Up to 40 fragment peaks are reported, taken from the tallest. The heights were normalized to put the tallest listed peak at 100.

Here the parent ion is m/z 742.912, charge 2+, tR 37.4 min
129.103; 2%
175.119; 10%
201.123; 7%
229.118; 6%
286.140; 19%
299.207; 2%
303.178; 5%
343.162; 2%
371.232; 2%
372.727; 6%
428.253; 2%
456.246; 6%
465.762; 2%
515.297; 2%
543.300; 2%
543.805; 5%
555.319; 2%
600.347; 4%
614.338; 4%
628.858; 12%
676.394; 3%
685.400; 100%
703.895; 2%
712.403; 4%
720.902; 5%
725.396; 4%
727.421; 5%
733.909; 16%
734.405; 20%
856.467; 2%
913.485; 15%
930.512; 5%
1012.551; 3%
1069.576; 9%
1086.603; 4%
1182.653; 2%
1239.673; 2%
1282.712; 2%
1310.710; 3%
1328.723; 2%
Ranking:
  DLGLGVGELATRGAR - 99%
Monoisotopic mass: 1483.8107 Da
Matched intensity: 93%
Precursor neutral mass: 1483.809 Da
Order taken from the database: G7-E8, L9-R12
What each peak is: [(685.400, "y14++"), (734.405, "p-NH3++"), (286.140, "b3"), (733.909, "p-H2O++"), (913.485, "y9-NH3"), (628.858, "y13++"), (175.119, "y1"), (1069.576, "y11-NH3"), (201.123, "a2"), (372.727, "y7++"), (229.118, "b2"), (456.246, "b5"), (930.512, "y9"), (543.805, "y11++"), (303.178, "y3"), (727.421, "y7-NH3"), (1086.603, "y11"), (600.347, "y12++"), (614.338, "y6-NH3"), (676.394, "y14-H2O++"), (1310.710, "b14"), (1012.551, "y10-NH3"), (543.300, "y5-NH3"), (555.319, "b6"), (1239.673, "b13"), (343.162, "int(GVGE)"), (428.253, "a5"), (465.762, "y9++"), (856.467, "y8-NH3"), (515.297, "y10++"), (1182.653, "b12"), (1282.712, "a14")]

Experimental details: Recorded for this sample: run type: standard. Dissociation method: HCD. No biological sample was used; the peptides were synthesised.